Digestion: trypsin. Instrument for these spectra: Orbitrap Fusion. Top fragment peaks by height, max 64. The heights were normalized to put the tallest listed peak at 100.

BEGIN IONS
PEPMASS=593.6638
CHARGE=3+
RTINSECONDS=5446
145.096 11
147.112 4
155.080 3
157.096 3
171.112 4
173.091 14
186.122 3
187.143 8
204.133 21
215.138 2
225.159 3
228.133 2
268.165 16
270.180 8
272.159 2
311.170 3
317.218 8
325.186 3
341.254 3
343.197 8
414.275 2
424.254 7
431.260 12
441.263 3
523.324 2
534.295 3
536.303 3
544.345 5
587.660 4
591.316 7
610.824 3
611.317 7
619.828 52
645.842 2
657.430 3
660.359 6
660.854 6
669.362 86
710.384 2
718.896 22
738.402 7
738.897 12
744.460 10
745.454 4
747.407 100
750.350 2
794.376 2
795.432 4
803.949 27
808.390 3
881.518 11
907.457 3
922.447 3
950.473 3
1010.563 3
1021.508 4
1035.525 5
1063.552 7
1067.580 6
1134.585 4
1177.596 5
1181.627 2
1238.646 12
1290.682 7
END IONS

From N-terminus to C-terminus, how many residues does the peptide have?
It contains 18 residues.

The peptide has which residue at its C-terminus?
Lysine (K).

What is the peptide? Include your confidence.
ATIGVVGNGEHSLINIGK [99%]

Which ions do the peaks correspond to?
147.112: y1
204.133: y2
317.218: y3
431.260: y4
544.345: y5
657.430: y6
744.460: y7
881.518: y8
441.263: y8^2
1010.563: y9
1067.580: y10
534.295: y10^2
1181.627: y11
591.316: y11^2
1238.646: y12
619.828: y12^2
669.362: y13^2
718.896: y14^2
747.407: y15^2
803.949: y16^2
536.303: y16^3
173.091: b2
343.197: b4
1035.525: b11
186.122: y2-H2O
610.824: y12-H2O^2
611.317: y12-NH3^2
660.359: y13-H2O^2
660.854: y13-NH3^2
710.384: y14-NH3^2
738.402: y15-H2O^2
738.897: y15-NH3^2
795.432: y16-NH3^2
155.080: b2-H2O
268.165: b3-H2O
325.186: b4-H2O
424.254: b5-H2O
523.324: b6-H2O
145.096: a2
587.660: parent-H2O^3
157.096: GV internal
171.112: IG internal
187.143: TI-CO internal
215.138: TI internal
228.133: IN internal
270.180: IGV internal
272.159: TIG internal